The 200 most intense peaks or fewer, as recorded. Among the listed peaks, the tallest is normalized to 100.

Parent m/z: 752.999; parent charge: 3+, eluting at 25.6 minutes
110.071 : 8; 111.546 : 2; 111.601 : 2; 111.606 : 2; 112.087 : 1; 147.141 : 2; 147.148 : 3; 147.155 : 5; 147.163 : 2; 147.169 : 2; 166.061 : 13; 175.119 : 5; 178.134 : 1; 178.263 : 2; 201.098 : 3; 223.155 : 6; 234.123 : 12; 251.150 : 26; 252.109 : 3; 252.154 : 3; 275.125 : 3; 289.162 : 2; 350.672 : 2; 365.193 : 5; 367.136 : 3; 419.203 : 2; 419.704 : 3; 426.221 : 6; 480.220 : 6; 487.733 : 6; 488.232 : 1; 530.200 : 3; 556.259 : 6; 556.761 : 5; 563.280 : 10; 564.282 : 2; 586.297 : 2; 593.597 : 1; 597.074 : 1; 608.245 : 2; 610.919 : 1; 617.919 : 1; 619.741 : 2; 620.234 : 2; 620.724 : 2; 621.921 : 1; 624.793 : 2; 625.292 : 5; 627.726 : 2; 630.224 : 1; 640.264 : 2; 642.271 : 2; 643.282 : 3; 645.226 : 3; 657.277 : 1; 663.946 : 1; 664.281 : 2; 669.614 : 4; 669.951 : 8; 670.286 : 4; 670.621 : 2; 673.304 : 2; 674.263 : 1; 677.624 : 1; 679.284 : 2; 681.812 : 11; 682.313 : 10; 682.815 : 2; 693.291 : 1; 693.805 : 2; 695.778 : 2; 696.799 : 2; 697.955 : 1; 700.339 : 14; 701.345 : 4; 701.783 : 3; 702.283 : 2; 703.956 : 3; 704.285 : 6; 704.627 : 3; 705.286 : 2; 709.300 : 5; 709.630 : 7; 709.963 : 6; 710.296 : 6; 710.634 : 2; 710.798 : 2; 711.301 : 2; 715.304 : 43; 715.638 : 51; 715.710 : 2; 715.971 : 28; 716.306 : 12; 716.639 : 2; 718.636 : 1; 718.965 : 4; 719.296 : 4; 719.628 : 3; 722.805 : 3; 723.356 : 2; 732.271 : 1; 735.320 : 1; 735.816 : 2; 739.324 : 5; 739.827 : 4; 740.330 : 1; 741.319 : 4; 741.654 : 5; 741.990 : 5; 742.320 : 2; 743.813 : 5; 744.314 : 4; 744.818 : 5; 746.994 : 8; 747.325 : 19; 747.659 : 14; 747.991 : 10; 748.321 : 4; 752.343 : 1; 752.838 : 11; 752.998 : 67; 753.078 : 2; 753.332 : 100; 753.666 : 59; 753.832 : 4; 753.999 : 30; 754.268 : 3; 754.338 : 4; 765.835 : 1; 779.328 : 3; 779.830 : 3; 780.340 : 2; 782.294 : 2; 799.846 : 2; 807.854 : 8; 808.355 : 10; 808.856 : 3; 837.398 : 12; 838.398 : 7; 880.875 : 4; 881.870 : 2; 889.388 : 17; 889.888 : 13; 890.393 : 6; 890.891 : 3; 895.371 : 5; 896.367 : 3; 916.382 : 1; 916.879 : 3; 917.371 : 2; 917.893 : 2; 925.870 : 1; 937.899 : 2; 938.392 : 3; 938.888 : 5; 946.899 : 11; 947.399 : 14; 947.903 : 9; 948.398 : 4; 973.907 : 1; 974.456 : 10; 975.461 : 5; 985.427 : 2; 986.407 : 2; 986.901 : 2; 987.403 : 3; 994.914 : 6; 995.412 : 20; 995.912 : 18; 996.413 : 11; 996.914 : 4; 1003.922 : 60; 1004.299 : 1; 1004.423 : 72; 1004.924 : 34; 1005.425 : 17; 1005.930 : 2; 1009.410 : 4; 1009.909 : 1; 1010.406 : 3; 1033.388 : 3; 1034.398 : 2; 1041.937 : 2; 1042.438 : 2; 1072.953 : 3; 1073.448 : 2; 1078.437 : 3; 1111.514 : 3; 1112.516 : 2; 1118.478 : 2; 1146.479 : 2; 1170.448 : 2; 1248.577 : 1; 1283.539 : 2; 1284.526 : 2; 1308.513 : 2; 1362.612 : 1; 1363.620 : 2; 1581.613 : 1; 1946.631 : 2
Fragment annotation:
| m/z | ion |
|---|---|
| 175.119 | y1 +R |
| 289.162 | y2 +N |
| 426.221 | y3 +H |
| 563.280 | y4 +H |
| 700.339 | y5 +H |
| 350.672 | y5(2+) |
| 837.398 | y6 +H |
| 419.203 | y6(2+) |
| 974.456 | y7 +H |
| 487.733 | y7(2+) |
| 1111.514 | y8 +H |
| 556.259 | y8(2+) |
| 1248.577 | y9 +H |
| 624.793 | y9(2+) |
| 1362.612 | y10 +N |
| 681.812 | y10(2+) |
| 739.324 | y11(2+) +D |
| 807.854 | y12(2+) +H |
| 889.388 | y13(2+) +Y |
| 946.899 | y14(2+) +D |
| 1003.922 | y15(2+) +N |
| 669.614 | y15(3+) |
| 715.304 | y16(3+) +H |
| 251.150 | b2 +IH |
| 365.193 | b3 +N |
| 480.220 | b4 +D |
| 643.282 | b5 +Y |
| 895.371 | b7 +HD |
| 1009.410 | b8 +N |
| 1146.479 | b9 +H |
| 1283.539 | b10 +H |
| 642.271 | b10(2+) |
| 779.328 | b12(2+) +HH |
| 916.382 | b14(2+) +HH |
| 1041.937 | b16(2+) +HN |
| 673.304 | y10-NH3(2+) |
| 880.875 | y13-NH3(2+) |
| 937.899 | y14-H2O(2+) |
| 938.392 | y14-NH3(2+) |
| 994.914 | y15-H2O(2+) |
| 995.412 | y15-NH3(2+) |
| 223.155 | a2 |
| 1118.478 | a9 |
| 746.994 | parent-H2O(3+) |
| 747.325 | parent-NH3(3+) |
| 752.998 | parent(3+) |
| 252.109 | internal-HN |
| 275.125 | internal-HH |
| 367.136 | internal-HND |
| 530.200 | internal-HNDY |
| 110.071 | immonium H |
| 112.087 | immonium R-NH3 |
| 252.154 | b2 13C |
| 488.232 | y7(2+) 13C |
| 556.761 | y8(2+) 13C |
| 564.282 | y4 13C |
| 669.951 | y15(3+) 13C |
| 670.286 | y15(3+) 13C2 |
| 670.621 | y15(3+) 13C3 |
| 682.313 | y10(2+) 13C |
| 682.815 | y10(2+) 13C2 |
| 701.345 | y5 13C |
| 715.638 | y16(3+) 13C |
| 715.971 | y16(3+) 13C2 |
| 716.306 | y16(3+) 13C3 |
| 739.827 | y11(2+) 13C |
| 740.330 | y11(2+) 13C2 |
| 747.659 | parent-NH3(3+) 13C |
| 747.991 | parent-NH3(3+) 13C2 |
| 748.321 | parent-NH3(3+) 13C3 |
| 753.332 | parent(3+) 13C |
| 753.666 | parent(3+) 13C2 |
| 753.999 | parent(3+) 13C3 |
| 779.830 | b12(2+) 13C |
| 808.355 | y12(2+) 13C |
| 808.856 | y12(2+) 13C2 |
| 838.398 | y6 13C |
| 889.888 | y13(2+) 13C |
| 890.393 | y13(2+) 13C2 |
| 890.891 | y13(2+) 13C3 |
| 896.367 | b7 13C |
| 916.879 | b14(2+) 13C |
| 938.888 | y14-NH3(2+) 13C |
| 947.399 | y14(2+) 13C |
| 947.903 | y14(2+) 13C2 |
| 948.398 | y14(2+) 13C3 |
| 975.461 | y7 13C |
| 995.912 | y15-NH3(2+) 13C |
| 996.413 | y15-NH3(2+) 13C2 |
| 996.914 | y15-NH3(2+) 13C3 |
| 1004.423 | y15(2+) 13C |
| 1004.924 | y15(2+) 13C2 |
| 1005.425 | y15(2+) 13C3 |
| 1010.406 | b8 13C |
| 1042.438 | b16(2+) 13C |
| 1112.516 | y8 13C |
| 1363.620 | y10 13C |
Plausible peptides:
1. IHNDYHDNHHHHHHHNR 99%
PTMs: none
Theoretical neutral mass: 2255.9719 Da
Explained intensity: 79%
Bond coverage: 16 of 16
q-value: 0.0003
Protein match: Probable serine/threonine-protein kinase RTK1 (RTK1, Q12100)
Position in protein: 247-263

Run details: Sample species: Saccharomyces cerevisiae. The sample: material: recombinant full-length Sgo1 with condensin holo-complex; treatment: BS3 crosslinking; extract: gel band, GluC then trypsin digest. Digestion: trypsin. Measurements were performed with Orbitrap Fusion Lumos as the instrument.